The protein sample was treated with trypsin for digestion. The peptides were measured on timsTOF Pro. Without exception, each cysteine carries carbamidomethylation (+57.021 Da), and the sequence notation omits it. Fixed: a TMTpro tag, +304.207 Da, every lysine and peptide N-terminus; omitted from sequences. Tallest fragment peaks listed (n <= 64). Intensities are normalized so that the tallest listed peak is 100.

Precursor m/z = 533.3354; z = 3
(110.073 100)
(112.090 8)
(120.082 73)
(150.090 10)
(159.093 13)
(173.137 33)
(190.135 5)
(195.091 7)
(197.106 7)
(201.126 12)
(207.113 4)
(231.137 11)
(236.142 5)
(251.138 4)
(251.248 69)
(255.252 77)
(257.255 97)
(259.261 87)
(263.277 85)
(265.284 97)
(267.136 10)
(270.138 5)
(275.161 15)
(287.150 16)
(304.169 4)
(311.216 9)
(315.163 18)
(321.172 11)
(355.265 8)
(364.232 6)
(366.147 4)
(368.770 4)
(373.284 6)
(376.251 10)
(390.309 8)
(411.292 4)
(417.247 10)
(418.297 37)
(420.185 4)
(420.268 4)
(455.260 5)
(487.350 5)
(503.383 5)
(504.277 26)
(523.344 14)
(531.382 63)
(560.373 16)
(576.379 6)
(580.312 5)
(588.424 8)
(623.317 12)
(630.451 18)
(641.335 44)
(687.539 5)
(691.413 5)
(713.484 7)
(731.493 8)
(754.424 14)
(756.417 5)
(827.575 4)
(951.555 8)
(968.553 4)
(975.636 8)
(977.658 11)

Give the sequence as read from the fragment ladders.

Neutral mass 1596.984 Da (precursor m/z 533.3354, 3+).

y-ion ladder, read starting at the C-terminus, from H2O plus a proton (19.018):
y 417.247: +398.229 = a gap, left open
y 504.277: +87.030 = S
y 641.335: +137.058 = H
y 754.424: +113.089 = L/I
y 968.553: +214.129 = a gap that fits L/I + T (order open)
From the final y ion to the full peptide (MH+): 629.44 = a gap, left open

b ladder as read from the N-terminus, with a proton (1.007) as the base:
b1 418.297: +417.290 = L/I with the terminal +304.21
b2 531.382: +113.085 = L/I
b3 630.451: +99.069 = V
b4 731.493: +101.042 = T

The complement of y 754.424 lies 113.08 from b 731.493: L/I

Putting the steps together: LLVTLLHS{398.229}. This is not a full sequence. Any L could be I.

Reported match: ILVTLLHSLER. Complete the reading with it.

398.229: LER, 398.228 by calculation
Its calculated mass is 1596.989 Da, and the precursor gives 1596.984.

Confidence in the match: almost certain, 99%
Fragment assignments: 110.073 = imm. H; 531.382 = b2; 641.335 = y5; 418.297 = b1; 504.277 = y4; 630.451 = b3; 754.424 = y6; 321.172 = y5++; 417.247 = y3; 731.493 = b4; 713.484 = b4-H2O; 364.232 = internal-LLH; 503.383 = a2; 968.553 = y8